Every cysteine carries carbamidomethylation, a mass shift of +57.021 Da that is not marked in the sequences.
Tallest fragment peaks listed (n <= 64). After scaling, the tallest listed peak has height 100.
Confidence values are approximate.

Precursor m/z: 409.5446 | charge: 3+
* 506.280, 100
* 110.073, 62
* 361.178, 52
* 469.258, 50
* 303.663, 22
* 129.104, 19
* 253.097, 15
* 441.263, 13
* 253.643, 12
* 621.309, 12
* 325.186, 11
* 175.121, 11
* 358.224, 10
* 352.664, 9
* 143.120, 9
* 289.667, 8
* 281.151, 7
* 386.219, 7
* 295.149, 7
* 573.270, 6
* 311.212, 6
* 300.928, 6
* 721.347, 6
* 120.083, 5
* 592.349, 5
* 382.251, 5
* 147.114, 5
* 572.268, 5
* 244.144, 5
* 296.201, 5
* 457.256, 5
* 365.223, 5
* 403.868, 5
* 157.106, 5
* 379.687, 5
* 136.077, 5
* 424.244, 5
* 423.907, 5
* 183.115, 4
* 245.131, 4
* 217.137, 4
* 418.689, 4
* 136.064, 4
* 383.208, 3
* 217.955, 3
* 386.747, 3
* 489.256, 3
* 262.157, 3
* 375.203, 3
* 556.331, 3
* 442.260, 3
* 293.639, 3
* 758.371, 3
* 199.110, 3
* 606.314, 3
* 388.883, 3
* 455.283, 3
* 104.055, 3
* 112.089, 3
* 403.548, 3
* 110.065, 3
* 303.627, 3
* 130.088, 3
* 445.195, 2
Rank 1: RSPQHDPFSR [99%]
Modifications: none
Calculated monoisotopic mass: 1225.5952 Da
Precursor mass error: +13.6 ppm
Share of listed intensity explained: 67%
Bond coverage: 6 of 9
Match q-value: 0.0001
Protein match: tRNA pseudouridine synthase A (truA, A0A2X0RTB3)
Order not shown by the fragments: R1-S2, P3-Q4, P7-F8
Annotated peaks:
mz,ion
175.121,y1
262.157,y2
506.280,y4
253.643,y4++
621.309,y5
758.371,y6
379.687,y6++
244.144,b2
469.258,b4
606.314,b5
303.663,b5++
721.347,b6
361.178,b6++
489.256,y4-NH3
245.131,y4-NH3++
295.149,b5-NH3++
352.664,b6-NH3++
441.263,a4
403.868,p-NH3+++
253.097,HD internal
110.073,immonium H
112.089,immonium R-NH3
120.083,immonium F

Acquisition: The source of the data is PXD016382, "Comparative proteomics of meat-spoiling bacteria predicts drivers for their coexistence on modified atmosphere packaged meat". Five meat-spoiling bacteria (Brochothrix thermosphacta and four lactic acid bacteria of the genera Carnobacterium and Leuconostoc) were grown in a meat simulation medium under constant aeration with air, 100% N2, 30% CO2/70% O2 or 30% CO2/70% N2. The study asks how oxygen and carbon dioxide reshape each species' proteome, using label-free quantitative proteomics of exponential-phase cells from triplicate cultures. Conditions of this sample: material: bacterial cells; medium: meat simulation medium; time: exponential growth phase. Digested with trypsin. Data were collected with HCD fragmentation on Q Exactive HF-X.